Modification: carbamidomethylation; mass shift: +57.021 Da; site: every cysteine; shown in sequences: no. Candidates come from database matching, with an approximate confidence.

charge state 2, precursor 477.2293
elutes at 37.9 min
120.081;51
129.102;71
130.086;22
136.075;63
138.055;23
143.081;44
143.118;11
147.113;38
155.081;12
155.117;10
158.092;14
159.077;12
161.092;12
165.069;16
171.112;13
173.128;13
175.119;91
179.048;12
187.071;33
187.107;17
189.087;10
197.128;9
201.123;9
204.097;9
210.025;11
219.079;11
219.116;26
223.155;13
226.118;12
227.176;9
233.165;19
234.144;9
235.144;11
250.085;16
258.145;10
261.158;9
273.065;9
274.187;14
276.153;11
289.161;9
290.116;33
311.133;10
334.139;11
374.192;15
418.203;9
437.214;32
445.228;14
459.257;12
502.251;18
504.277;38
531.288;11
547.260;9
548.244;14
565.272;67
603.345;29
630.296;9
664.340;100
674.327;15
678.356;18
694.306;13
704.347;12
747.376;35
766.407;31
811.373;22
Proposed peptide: AAM[+15.9949]VQFDR (almost certain, 99%)
Mods: oxidation on M3; Chemical formula: C40H64N12O13S; Monoisotopic mass: 952.4437 Da; Precursor error: +0.4 ppm; Explained intensity: 39%; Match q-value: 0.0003; Organism: Homo sapiens; Neutral mass: 952.444 Da; Order taken from the database: F6-D7
Ions assigned:
120.081;51 = imm. F
129.102;71 = ?
130.086;22 = ?
136.075;63 = ?
138.055;23 = ?
143.081;44 = b(2)
143.118;11 = ?
147.113;38 = ?
155.081;12 = ?
155.117;10 = ?
158.092;14 = y(1)-NH3
159.077;12 = ?
161.092;12 = ?
165.069;16 = ?
171.112;13 = ?
173.128;13 = ?
175.119;91 = y(1)
179.048;12 = ?
187.071;33 = ?
187.107;17 = ?
189.087;10 = ?
197.128;9 = ?
201.123;9 = ?
204.097;9 = ?
210.025;11 = ?
219.079;11 = ?
219.116;26 = ?
223.155;13 = ?
226.118;12 = b(3)-CH4SO
227.176;9 = ?
233.165;19 = ?
234.144;9 = ?
235.144;11 = ?
250.085;16 = ?
258.145;10 = ?
261.158;9 = ?
273.065;9 = ?
274.187;14 = ?
276.153;11 = ?
289.161;9 = ?
290.116;33 = b(3)
311.133;10 = ?
334.139;11 = ?
374.192;15 = ?
418.203;9 = ?
437.214;32 = y(3)
445.228;14 = prec-CH4SO++
459.257;12 = ?
502.251;18 = ?
504.277;38 = ?
531.288;11 = ?
547.260;9 = y(4)-H2O
548.244;14 = y(4)-NH3
565.272;67 = y(4)
603.345;29 = ?
630.296;9 = ?
664.340;100 = y(5)
674.327;15 = ?
678.356;18 = ?
694.306;13 = ?
704.347;12 = ?
747.376;35 = y(6)-CH4SO
766.407;31 = ?
811.373;22 = y(6)

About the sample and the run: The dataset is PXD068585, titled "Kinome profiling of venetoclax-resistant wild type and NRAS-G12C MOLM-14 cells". organism=Homo sapiens. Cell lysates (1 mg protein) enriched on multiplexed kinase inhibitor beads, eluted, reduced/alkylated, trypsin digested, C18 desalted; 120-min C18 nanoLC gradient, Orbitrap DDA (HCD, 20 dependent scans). The sample: strain: MOLM-14; material: cells; genotype: NRAS G12C; extract: multiplexed kinase inhibitor bead enrichment. The peptides come from proteins digested with trypsin. The measurements used Q Exactive HF as the mass spectrometer and HCD for fragmentation.